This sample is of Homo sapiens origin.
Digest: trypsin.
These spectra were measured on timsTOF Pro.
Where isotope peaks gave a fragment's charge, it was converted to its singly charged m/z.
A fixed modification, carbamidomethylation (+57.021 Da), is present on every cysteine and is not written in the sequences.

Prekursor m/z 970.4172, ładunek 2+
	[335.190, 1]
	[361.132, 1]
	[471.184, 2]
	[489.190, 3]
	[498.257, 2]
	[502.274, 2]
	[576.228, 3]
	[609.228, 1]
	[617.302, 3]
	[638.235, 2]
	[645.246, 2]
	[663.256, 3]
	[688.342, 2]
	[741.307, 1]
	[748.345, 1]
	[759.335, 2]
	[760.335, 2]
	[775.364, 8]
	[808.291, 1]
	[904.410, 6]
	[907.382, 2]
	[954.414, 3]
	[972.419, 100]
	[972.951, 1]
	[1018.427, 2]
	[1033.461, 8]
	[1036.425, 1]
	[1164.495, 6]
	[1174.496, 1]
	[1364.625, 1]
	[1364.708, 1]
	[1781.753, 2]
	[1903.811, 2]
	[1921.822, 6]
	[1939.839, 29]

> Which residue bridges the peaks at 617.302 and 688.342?
It works out to 71.040, which fits alanine (A) (residue mass 71.037).

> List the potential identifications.
SSADQSSLMEESADQAQR, 99%

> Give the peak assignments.
y4+ = 502.274, y5+ = 617.302, y6+ = 688.342, y7+ = 775.364, y8+ = 904.410, y9+ = 1033.461, y10+ = 1164.495, y12+ = 1364.625, b4+ = 361.132, b5+ = 489.190, b6+ = 576.228, b7+ = 663.256, b9+ = 907.382, b10+ = 1036.425, b5-H2O+ = 471.184, b7-H2O+ = 645.246, b10-H2O+ = 1018.427, parent+ = 1939.839

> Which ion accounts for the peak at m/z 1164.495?
At m/z 1164.495: y10+, corresponding to the last 10 residues (MEESADQAQR), charge 1+.